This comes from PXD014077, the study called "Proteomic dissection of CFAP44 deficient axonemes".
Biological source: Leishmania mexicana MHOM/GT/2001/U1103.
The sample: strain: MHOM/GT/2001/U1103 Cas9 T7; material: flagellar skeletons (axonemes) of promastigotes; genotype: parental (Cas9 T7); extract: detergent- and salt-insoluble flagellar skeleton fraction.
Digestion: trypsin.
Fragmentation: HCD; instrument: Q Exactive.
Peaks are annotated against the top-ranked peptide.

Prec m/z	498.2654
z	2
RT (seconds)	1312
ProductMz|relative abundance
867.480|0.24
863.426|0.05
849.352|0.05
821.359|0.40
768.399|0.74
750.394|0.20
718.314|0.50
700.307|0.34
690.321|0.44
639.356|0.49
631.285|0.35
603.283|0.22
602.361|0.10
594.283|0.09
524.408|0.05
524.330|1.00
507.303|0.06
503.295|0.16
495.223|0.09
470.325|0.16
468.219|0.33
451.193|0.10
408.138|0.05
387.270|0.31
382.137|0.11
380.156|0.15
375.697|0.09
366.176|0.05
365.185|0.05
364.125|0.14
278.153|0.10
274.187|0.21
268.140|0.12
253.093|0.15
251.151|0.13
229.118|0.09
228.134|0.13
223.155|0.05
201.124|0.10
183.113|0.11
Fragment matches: 274.187: y2 +VR; 387.270: y3 +L; 524.330: y4 +H; 639.356: y5 +D; 768.399: y6 +E; 228.134: b3 +GAV; 507.303: y4-NH3; 750.394: y6-H2O; 375.697: y6-H2O(2+); 201.124: internal VE-CO; 223.155: internal HL-CO; 229.118: internal VE; 251.151: internal HL; 253.093: internal DH; 364.125: internal EDH-H2O; 366.176: internal DHL; 382.137: internal EDH; 495.223: internal EDHL
Proposed sequence: GAVEDHLVR
Confidence: firm
Mass error: -3.4 ppm
Share of listed intensity explained: 50%
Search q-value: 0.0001
From protein: Cytoplasmic dynein 2 heavy chain 1 (LMXM_33_4160, E9B5L1)
Location: 896-904
Protein's organism: Leishmania mexicana
Stretches of unproven order: G1-V3, V8-R9